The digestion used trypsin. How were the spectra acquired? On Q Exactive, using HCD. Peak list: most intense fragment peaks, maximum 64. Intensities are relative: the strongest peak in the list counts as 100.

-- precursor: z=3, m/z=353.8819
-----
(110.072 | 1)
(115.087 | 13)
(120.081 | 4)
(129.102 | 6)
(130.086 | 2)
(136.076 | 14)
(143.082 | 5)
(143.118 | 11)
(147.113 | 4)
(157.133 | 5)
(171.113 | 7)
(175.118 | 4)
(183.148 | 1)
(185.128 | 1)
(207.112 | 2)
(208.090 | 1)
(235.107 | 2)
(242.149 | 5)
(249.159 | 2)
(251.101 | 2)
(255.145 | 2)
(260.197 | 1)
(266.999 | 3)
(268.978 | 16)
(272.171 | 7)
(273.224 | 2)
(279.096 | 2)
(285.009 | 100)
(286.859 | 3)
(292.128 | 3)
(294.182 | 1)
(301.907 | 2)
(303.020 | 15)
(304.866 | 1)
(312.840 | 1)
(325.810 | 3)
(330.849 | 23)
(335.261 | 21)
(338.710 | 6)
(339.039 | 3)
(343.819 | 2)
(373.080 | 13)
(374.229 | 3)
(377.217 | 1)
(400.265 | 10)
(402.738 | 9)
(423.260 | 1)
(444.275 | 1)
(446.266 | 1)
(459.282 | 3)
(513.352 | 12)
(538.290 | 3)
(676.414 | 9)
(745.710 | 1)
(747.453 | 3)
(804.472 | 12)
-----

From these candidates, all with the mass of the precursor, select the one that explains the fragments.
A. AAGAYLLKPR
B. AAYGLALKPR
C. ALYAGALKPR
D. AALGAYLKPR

It is D, AALGAYLKPR. Series b and y, matched ions: 6 for A, 6 for B, 5 for C and 12 for D.

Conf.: very strong
Peak labels: 175.118 is y1; 272.171 is y2; 400.265 is y3; 513.352 is y4; 676.414 is y5; 338.710 is y5(2+); 747.453 is y6; 374.229 is y6(2+); 804.472 is y7; 402.738 is y7(2+); 459.282 is y8(2+); 143.082 is b2; 255.145 is y2-NH3; 115.087 is a2; 242.149 is int. ALG; 292.128 is int. GAY; 136.076 is immonium Y